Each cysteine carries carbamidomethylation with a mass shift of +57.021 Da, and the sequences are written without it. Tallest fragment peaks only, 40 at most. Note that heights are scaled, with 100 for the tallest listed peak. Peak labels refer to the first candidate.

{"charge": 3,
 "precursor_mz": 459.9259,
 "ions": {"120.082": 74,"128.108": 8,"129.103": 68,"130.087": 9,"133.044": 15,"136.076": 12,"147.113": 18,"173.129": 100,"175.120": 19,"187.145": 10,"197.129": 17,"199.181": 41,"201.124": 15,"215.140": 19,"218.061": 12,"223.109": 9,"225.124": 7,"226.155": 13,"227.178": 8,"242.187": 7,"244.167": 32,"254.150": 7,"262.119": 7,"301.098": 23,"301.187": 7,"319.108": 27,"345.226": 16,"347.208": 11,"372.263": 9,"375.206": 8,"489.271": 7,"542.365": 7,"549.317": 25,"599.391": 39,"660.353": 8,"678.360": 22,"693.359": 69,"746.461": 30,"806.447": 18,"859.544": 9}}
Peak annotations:
- y1 +K, 147.113
- y2 +P, 244.167
- y3 +K, 372.263
- y5 +GL, 542.365
- y6 +G, 599.391
- y7 +F, 746.461
- y8 +L, 859.544
- b2 +TV, 201.124
- y1-H2O, 129.103
- y1-NH3, 130.087
- y2-H2O, 226.155
- a2, 173.129
- internal FGG, 262.119
- internal CGT-H2O, 301.098
- internal CGT, 319.108
- internal LFGG, 375.206
- imm F, 120.082
- imm C(cam), 133.044
Ranked matches:
- TVCGTLFGGLKPK 99%
Modifications: only the fixed ones
Chemical formula: C62H104N16O17S
Mass error: +5.3 ppm
Matched intensity: 58%
Bonds covered: 8 of 12
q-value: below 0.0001
Residues whose order the peaks leave open: T1-V2, C3-T5, G9-L10

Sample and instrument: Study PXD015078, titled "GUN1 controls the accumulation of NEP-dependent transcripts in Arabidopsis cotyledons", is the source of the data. Organism: Arabidopsis thaliana. Sample details: strain: Col-0; genotype: wild type; material: seedlings (cotyledons); treatment: none (no lincomycin); time: 6 days after sowing; extract: soluble protein fraction. Proteins were proteolysed with trypsin. Spectrometer: Q Exactive.